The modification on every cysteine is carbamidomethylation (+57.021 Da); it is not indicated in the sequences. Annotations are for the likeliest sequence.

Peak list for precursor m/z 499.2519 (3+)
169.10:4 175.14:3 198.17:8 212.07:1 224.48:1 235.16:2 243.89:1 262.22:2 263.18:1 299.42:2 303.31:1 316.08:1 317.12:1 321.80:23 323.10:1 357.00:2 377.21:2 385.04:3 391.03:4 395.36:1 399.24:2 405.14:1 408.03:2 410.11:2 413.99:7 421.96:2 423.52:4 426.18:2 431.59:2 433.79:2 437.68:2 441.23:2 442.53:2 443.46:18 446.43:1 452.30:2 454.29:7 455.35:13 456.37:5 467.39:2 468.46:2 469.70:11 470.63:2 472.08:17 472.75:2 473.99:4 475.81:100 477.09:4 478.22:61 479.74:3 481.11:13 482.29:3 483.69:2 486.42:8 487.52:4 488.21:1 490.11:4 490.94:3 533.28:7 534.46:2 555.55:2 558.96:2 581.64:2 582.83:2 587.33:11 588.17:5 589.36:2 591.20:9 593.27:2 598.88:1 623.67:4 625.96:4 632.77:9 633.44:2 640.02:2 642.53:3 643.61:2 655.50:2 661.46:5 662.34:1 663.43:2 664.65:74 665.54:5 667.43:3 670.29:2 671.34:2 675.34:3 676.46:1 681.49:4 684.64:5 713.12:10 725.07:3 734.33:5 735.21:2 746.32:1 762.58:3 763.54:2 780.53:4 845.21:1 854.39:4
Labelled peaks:
175.14	y1
642.53	y5
321.80	y5^2+
591.20	y9^2+
664.65	y10^2+
443.46	y10^3+
713.12	y11^2+
475.81	y11^3+
169.10	b2
854.39	b7
469.70	y11-H2O^3+
Best hit: APFDM[Oxidation]FEPNKKR
P(correct): 0.98
Modified residues: oxidation on M5; Chemical formula: C67H102N18O19S; Theoretical neutral mass: 1494.7289 Da; Error: +3.3 ppm; Share of listed intensity explained: 43%; Bond coverage: 5 of 11; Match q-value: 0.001; Measured neutral mass: 1494.734 Da; Order taken from the database: D4-E7, P8-K11

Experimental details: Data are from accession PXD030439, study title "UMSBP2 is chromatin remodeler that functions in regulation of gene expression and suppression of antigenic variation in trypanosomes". The origin of the sample is Trypanosoma brucei. Sample details: material: cell lysate; treatment: affinity pull-down with TbUMSBP2 bait; extract: high-salt eluate, SDS-PAGE gel band, tryptic digest. The proteins had been digested by trypsin. Mass spectrometer: LTQ Orbitrap. Fragmentation method: CID. Fragment masses are of low resolution, good to about 0.5 m/z.